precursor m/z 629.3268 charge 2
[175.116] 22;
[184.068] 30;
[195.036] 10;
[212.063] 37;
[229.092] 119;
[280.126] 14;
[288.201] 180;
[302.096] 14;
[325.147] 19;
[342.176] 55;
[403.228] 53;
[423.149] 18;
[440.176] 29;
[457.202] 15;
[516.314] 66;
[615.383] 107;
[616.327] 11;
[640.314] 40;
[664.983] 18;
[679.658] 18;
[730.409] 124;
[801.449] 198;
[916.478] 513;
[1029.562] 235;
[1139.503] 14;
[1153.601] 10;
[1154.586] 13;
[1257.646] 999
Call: NNLDADVIDLR (confident)
Modifications: none
Elemental formula: C52H88N16O20
Precursor error: +2.4 ppm
Bond coverage: 9 of 10
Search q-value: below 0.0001
Residues the ladder does not order: none
Peak annotations: 175.116 (y1); 288.201 (y2); 403.228 (y3); 516.314 (y4); 615.383 (y5); 730.409 (y6); 801.449 (y7); 916.478 (y8); 1029.562 (y9); 229.092 (b2); 342.176 (b3); 457.202 (b4); 212.063 (b2-NH3); 325.147 (b3-NH3); 440.176 (b4-NH3); 1257.646 (prec); 302.096 (internal DAD)

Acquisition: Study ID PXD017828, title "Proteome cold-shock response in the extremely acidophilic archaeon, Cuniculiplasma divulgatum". The material is from Cuniculiplasma divulgatum. Sample details: strain: S5 (JCM 30642T); material: cells; medium: modified DSMZ medium 88. Cleaved with trypsin.